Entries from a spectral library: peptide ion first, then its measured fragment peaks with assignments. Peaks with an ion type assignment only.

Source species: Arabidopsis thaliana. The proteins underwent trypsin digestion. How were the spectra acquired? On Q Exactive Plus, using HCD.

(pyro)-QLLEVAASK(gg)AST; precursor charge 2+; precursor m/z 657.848
467.249/1.00 b4
338.207/0.92 b3
566.318/0.54 b5
749.376/0.49 y7
401.212/0.38 internal ASK(gg)
472.249/0.36 internal AASK(gg)
637.350/0.34 b6
207.097/0.30 y2
120.066/0.26 y1
102.055/0.26 y1-H2O
189.086/0.24 y2-H2O
101.071/0.23 immonium Q
678.338/0.22 y6
607.301/0.21 y5
310.211/0.21 a3
848.441/0.20 y8
708.386/0.12 b7
589.289/0.12 y5-H2O
197.128/0.11 a2
488.244/0.11 internal SK(gg)AS
538.321/0.11 a5
Reliability: almost certain, 99%

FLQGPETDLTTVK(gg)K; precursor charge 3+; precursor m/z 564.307
120.081/1.00 immonium F
233.164/0.37 a2
690.413/0.29 y5
389.253/0.25 y2
129.102/0.23 y1-H2O
101.071/0.20 immonium Q
147.113/0.16 y1
488.319/0.13 y3
261.159/0.12 b2
102.055/0.11 immonium E
706.869/0.11 y12-H2O(2+)
130.086/0.09 y1-NH3
888.408/0.09 b8
803.490/0.06 y6
623.334/0.06 y10(2+)
918.523/0.06 y7
443.175/0.06 internal PETD
284.123/0.06 internal GPE
1019.563/0.05 y8
Reliability: almost certain, 99%

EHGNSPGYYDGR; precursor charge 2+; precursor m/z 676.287
1085.464/1.00 y10
827.368/0.89 y7
267.108/0.69 b2
667.281/0.64 precursor-H2O(2+)
232.140/0.63 y2
249.098/0.56 b2-H2O
611.765/0.34 y11(2+)
914.398/0.29 y8
507.194/0.29 b5-H2O
1028.442/0.21 y9
324.130/0.16 b3
420.163/0.14 b4-H2O
525.204/0.14 b5
510.232/0.13 y4
306.119/0.12 b3-H2O
110.072/0.10 immonium H
730.316/0.10 y6
239.114/0.09 a2
1068.441/0.08 y10-NH3
347.166/0.07 y3
438.173/0.07 b4
1120.434/0.06 b10
1102.420/0.05 b10-H2O
603.257/0.03 y11-NH3(2+)
673.298/0.03 y5
596.230/0.03 internal PGYYD
1067.450/0.03 y10-H2O
1103.410/0.03 b10-NH3
195.087/0.03 internal HG
842.340/0.03 b8
1011.417/0.03 y9-NH3
175.119/0.02 y1
810.338/0.02 y7-NH3
602.759/0.02 y11-H2O(2+)
309.131/0.02 internal HGN
396.164/0.02 internal HGNS
215.115/0.02 y2-NH3
259.104/0.02 internal GNS
Reliability: almost certain, 99%

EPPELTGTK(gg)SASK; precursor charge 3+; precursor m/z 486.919
209.092/1.00 b2-H2O
129.102/0.96 y1-H2O
616.827/0.89 y11(2+)
227.102/0.84 b2
147.113/0.67 y1
199.108/0.50 a2
102.055/0.38 a1
130.086/0.36 y1-NH3
893.469/0.29 y8
607.821/0.29 y11-H2O(2+)
340.187/0.28 internal PEL
215.139/0.27 internal LT
792.424/0.26 y7
1006.551/0.24 y9
392.215/0.21 y4
234.145/0.19 y2
447.235/0.17 y8(2+)
438.232/0.15 y8-H2O(2+)
634.349/0.13 y5
159.076/0.13 internal TG
988.526/0.13 y9-H2O
368.202/0.13 y6(2+)
503.780/0.11 y9(2+)
1135.585/0.11 y10
Reliability: almost certain, 99%

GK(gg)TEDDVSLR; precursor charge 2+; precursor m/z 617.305
934.447/1.00 y8
300.166/0.38 b2
175.119/0.34 y1
608.302/0.24 precursor-H2O(2+)
579.789/0.23 y9-H2O(2+)
704.356/0.19 y6
916.437/0.17 y8-H2O
375.237/0.14 y3
588.796/0.14 y9(2+)
283.140/0.10 b2-NH3
474.306/0.09 y4
401.214/0.08 b3
Reliability: almost certain, 99%